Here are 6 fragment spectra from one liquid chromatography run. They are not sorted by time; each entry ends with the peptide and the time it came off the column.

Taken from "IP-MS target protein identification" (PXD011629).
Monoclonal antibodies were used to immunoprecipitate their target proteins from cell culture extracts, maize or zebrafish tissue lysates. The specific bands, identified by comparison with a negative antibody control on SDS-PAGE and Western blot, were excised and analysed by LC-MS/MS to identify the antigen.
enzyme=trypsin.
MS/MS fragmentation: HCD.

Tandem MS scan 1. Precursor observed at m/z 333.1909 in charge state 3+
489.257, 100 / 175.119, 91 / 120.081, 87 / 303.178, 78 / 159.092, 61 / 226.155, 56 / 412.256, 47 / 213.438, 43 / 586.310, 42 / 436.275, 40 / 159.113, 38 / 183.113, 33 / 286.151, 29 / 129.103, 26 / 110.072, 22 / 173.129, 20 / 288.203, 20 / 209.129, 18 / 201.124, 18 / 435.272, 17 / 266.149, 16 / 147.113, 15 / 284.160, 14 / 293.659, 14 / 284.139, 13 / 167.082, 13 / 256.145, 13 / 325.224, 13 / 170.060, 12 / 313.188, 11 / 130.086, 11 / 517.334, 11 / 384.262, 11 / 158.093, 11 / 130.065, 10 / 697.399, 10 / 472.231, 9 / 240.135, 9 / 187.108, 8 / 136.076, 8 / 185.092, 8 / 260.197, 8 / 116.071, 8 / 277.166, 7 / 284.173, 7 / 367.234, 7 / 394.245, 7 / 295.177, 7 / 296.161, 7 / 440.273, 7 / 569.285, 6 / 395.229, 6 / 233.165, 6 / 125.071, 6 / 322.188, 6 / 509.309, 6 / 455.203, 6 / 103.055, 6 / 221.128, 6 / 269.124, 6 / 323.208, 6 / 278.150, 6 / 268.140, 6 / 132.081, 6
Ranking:
1. KPSVPWQR (very high, 99%)
Identified fragments:
158.093  y1-NH3
159.092  imm(W)
159.113  internal-SV-CO
167.082  internal-PS-H2O
175.119  y1
185.092  internal-PS
187.108  internal-SV
209.129  b2-NH3
226.155  b2
256.145  internal-PW-CO
266.149  internal-PSV-H2O
284.139  internal-PW
284.160  internal-PSV
286.151  y2-NH3
293.659  y4++
295.177  b3-H2O
296.161  b3-NH3
303.178  y2
313.188  b3
384.262  a4
394.245  b4-H2O
395.229  b4-NH3
412.256  b4
472.231  y3-NH3
489.257  y3
509.309  b5
569.285  y4-NH3
586.310  y4
Recorded at 31.9 min

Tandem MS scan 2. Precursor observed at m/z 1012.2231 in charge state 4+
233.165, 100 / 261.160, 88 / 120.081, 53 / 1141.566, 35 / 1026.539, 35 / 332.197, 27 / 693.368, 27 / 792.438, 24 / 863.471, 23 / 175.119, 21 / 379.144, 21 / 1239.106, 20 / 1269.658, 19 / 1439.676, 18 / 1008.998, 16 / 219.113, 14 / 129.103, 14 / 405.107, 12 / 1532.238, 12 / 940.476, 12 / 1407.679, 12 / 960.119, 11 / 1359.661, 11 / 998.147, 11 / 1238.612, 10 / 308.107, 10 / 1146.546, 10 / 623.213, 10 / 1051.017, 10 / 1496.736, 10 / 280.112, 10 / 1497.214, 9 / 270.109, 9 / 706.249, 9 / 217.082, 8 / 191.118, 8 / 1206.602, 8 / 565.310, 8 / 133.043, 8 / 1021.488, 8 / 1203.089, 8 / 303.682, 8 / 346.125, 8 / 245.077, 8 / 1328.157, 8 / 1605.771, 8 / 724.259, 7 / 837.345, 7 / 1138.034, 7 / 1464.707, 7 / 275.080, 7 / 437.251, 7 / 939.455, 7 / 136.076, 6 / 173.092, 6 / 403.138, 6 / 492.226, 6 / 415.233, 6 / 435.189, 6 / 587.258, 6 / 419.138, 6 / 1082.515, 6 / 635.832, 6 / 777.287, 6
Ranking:
1. LFATDEC(+57.02)FAIC(+57.02)NQALQM(+15.99)HGGYGYLKDYAVQQYVR (very high, 99%)
Identified fragments:
120.081  imm(F)
133.043  imm(C(cam))
136.076  imm(Y)
173.092  internal-AT
175.119  y1
191.118  internal-FA-CO
217.082  internal-TD
219.113  internal-FA
233.165  a2
245.077  internal-DE
261.160  b2
275.080  internal-C(+57.02)N
280.112  internal-C(+57.02)F-CO
308.107  internal-C(+57.02)F
332.197  b3
346.125  internal-TDE
379.144  internal-C(+57.02)FA
403.138  internal-C(+57.02)NQ
405.107  internal-DEC(+57.02)
415.233  b4-H2O
435.189  internal-FATD
437.251  y3
492.226  internal-C(+57.02)FAI
565.310  y4
693.368  y5
792.438  y6
837.345  b7
863.471  y7
940.476  y16++
960.119  y24+++
1008.998  y17++
1021.488  y26+++
1026.539  y8
1082.515  y18++
1138.034  y19-NH3++
1141.566  y9
1146.546  y19++
1203.089  y20++
1206.602  y21-CH4SO++
1238.612  y21++
1239.106  y21++ isotope
1269.658  y10
1359.661  y23++
1407.679  y24-CH4SO++
1439.676  y24++
Recorded at 51.3 min

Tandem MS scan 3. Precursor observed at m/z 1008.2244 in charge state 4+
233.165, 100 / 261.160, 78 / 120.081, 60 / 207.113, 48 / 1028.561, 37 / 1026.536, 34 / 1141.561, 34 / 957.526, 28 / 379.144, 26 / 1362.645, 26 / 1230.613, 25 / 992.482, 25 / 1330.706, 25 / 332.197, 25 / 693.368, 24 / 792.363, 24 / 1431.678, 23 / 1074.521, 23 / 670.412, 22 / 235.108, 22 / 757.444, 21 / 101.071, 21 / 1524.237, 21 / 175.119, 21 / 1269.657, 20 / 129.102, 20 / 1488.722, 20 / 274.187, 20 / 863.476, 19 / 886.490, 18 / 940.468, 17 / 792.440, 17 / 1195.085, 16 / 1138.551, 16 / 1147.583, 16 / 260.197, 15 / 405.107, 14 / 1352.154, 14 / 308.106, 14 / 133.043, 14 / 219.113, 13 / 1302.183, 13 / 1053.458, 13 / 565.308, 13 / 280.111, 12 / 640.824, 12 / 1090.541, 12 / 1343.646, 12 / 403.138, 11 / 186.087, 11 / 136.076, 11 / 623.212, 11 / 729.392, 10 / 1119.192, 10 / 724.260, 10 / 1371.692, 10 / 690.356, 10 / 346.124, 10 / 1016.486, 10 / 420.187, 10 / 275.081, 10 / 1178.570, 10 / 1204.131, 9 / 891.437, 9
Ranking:
1. LFATDEC(+57.02)FAIC(+57.02)NQALQMHGGYGYLKDYAVQQYVR (very high, 99%)
Identified fragments:
101.071  imm(Q)
120.081  imm(F)
133.043  imm(C(cam))
136.076  imm(Y)
175.119  y1
207.113  internal-YA-CO
219.113  internal-FA
233.165  a2
235.108  internal-YA
261.160  b2
274.187  y2
275.081  internal-C(+57.02)N
280.111  internal-C(+57.02)F-CO
308.106  internal-C(+57.02)F
332.197  b3
346.124  internal-TDE
379.144  internal-C(+57.02)FA
403.138  internal-C(+57.02)NQ
405.107  internal-DEC(+57.02)
420.187  internal-QQY
565.308  y4
693.368  y5
792.440  y6
863.476  y7
940.468  y16++
992.482  y25+++
1026.536  y8
1074.521  y18++
1138.551  y19++
1141.561  y9
1195.085  y20++
1230.613  y21++
1269.657  y10
1431.678  y24++
Recorded at 53.0 min

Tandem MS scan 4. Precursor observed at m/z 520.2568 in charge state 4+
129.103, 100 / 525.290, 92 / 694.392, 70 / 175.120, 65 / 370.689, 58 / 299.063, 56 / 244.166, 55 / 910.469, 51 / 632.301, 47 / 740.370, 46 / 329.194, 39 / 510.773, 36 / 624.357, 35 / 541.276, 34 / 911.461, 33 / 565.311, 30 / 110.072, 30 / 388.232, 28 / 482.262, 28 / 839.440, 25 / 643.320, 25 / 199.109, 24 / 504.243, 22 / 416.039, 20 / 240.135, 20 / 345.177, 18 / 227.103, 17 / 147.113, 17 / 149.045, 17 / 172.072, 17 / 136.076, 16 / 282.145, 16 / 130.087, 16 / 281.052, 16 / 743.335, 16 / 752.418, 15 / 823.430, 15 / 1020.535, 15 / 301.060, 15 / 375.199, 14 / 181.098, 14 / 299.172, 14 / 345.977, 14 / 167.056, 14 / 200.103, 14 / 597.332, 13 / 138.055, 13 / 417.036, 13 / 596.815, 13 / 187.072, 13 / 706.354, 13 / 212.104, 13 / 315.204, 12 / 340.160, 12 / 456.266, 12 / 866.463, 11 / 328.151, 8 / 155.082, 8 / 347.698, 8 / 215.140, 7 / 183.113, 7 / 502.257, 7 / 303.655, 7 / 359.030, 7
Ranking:
1. M(+15.99)PGKTEPETAGPNQVHNVR (very high, 99%)
Identified fragments:
110.072  imm(H)
175.120  y1
181.098  b2-CH4SO
328.151  internal-TEP
340.160  internal-PNQ
388.232  y3
482.262  y8++
502.257  y9-NH3++
510.773  y9++
525.290  y4
596.815  y11++
624.357  y5
752.418  y6
866.463  y7
1020.535  y9
Recorded at 25.1 min

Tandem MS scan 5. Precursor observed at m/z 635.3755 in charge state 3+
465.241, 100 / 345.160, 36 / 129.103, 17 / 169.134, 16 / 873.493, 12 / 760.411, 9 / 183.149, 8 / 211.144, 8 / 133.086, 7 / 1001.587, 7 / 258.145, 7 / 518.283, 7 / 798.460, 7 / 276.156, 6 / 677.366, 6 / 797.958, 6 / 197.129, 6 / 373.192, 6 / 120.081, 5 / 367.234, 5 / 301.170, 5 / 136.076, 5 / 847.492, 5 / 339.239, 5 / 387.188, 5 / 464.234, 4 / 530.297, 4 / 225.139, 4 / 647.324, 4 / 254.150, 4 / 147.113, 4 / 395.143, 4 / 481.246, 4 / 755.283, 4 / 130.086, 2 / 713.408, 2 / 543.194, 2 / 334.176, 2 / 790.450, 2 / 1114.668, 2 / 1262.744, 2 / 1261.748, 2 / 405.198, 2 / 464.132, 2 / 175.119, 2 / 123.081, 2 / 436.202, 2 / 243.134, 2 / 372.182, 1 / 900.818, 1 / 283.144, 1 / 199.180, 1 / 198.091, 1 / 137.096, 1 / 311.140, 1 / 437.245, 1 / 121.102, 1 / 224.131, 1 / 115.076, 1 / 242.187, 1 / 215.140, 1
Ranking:
1. LPVGLYFIKILELEEK (very high, 99%)
Identified fragments:
120.081  imm(F)
129.103  y1-H2O
130.086  y1-NH3
136.076  imm(Y)
147.113  y1
183.149  a2
211.144  b2
254.150  internal-PVG
258.145  y2-H2O
276.156  y2
334.176  internal-GLY
339.239  a4
367.234  b4
387.188  y3-H2O
405.198  y3
437.245  y7++
481.246  internal-GLYF
518.283  y4
530.297  internal-PVGLY
647.324  y5
677.366  internal-PVGLYF
760.411  y6
790.450  b7
797.958  y13++
798.460  y13++ isotope
847.492  y14++
873.493  y7
1001.587  y8
1114.668  y9
1261.748  y10
1262.744  y10 isotope
Recorded at 66.6 min

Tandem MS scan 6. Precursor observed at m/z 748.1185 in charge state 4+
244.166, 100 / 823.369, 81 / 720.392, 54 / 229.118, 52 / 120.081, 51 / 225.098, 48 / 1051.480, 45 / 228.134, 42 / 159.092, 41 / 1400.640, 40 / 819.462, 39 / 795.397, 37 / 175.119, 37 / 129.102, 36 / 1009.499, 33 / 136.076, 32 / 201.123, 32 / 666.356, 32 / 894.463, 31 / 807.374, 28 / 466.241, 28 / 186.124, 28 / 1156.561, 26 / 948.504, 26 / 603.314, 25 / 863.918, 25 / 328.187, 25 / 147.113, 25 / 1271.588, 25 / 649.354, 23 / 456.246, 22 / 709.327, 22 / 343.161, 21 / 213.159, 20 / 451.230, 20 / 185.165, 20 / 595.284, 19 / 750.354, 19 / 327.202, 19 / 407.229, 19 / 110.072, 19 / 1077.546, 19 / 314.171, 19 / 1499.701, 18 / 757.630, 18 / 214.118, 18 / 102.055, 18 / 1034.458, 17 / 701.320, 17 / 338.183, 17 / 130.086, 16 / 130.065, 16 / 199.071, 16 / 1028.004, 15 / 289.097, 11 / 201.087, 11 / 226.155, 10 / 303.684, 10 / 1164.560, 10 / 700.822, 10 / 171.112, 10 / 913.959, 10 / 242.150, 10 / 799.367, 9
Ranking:
1. SHLGAENNIDLVLNVEDFDVESKFER (very high, 99%)
Identified fragments:
102.055  imm(E)
110.072  imm(H)
120.081  imm(F)
175.119  y1
185.165  internal-LV-CO
186.124  internal-NV-CO
201.087  internal-AE
201.123  internal-ID-CO
213.159  internal-LV
214.118  internal-NV
225.098  b2
228.134  internal-NI
229.118  internal-ID
242.150  internal-LGA
327.202  internal-VLN
328.187  internal-DLV
338.183  b3
451.230  y3
466.241  b5
595.284  b6
666.356  y5
700.822  y11++
701.320  y11++ isotope
709.327  b7
750.354  y12++
795.397  y6
807.374  y13++
823.369  b8
863.918  y14++
894.463  y7
1009.499  y8
1034.458  b10-NH3
1051.480  b10
1156.561  y9
1164.560  b11
1271.588  y10
1400.640  y11
1499.701  y12
Probably mixed in: LGDGLFLQC(+57.02)C(+57.02)EEVAELYPK/3 at m/z 747.69, with y1 147.113, b2 171.112, y2 244.166, b4 343.161, y3 407.229, b5 456.246, b6 603.314, y5 649.354, y6 720.392, y7 819.462, y8 948.504, y9 1077.546
Recorded at 54.7 min